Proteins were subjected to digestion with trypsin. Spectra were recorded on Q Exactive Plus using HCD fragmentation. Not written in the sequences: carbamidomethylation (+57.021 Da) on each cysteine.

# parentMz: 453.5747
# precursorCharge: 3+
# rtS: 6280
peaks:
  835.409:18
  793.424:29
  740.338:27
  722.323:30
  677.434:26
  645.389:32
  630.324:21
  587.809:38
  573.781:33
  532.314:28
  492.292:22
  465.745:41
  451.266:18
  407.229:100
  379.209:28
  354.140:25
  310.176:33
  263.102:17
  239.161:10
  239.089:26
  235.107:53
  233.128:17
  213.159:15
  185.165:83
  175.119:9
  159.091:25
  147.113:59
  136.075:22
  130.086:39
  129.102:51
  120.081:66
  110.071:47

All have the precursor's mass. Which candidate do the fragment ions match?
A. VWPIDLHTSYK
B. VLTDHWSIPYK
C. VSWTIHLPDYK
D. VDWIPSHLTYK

(B)
Matches among the b and y ions: 3 for A, 8 for B, 3 for C and 4 for D.

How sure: very strong, 99%
Annotation: 110.071 -> imm(H), 129.102 -> y1-H2O, 130.086 -> y1-NH3, 136.075 -> imm(Y), 147.113 -> y1, 159.091 -> imm(W), 185.165 -> a2, 213.159 -> b2, 310.176 -> y2, 354.140 -> int(TDH), 407.229 -> y3, 465.745 -> y7^2, 573.781 -> y9^2, 630.324 -> y10^2, 793.424 -> y6